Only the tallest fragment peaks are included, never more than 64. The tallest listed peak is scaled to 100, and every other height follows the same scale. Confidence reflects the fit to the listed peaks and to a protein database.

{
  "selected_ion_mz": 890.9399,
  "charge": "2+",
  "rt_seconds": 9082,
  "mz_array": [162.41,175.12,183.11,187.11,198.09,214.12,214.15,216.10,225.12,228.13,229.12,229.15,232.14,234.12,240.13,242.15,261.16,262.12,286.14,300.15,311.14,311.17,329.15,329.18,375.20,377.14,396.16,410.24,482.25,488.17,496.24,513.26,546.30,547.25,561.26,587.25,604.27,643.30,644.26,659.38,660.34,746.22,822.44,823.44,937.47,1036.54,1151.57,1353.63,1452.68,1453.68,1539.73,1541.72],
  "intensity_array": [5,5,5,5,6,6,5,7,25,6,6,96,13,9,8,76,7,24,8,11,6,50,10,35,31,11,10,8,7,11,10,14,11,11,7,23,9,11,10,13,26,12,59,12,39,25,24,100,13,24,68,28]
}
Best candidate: IQSVSDDVDYLNSIGR (99%)
PTMs: none
Calculated mass: 1779.8639 Da
Mass error: +0.8 ppm
Peak assignments: 1353.63 y12, 242.15 b2, 1539.73 y14, 822.44 y7, 311.17 b3-H2O, 937.47 y8, 329.18 b3, 1036.54 y9, 225.12 b2-NH3, 1151.57 y10, 1452.68 y13, 659.38 y6, 232.14 y2, 546.30 y5, 410.24 b4-H2O, 216.10 int(QS), 198.09 int(QS-H2O), 228.13 int(LN), 187.11 int(SV), 214.15 a2, 175.12 y1

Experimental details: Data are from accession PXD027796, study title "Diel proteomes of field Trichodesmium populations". Sample conditions: organism: Trichodesmium; material: colonies of mixed morphology; setting: open ocean surface, subtropical Atlantic; extract: SDS protein extract, tryptic digest. Protease: trypsin. Instrument of acquisition: Q Exactive HF.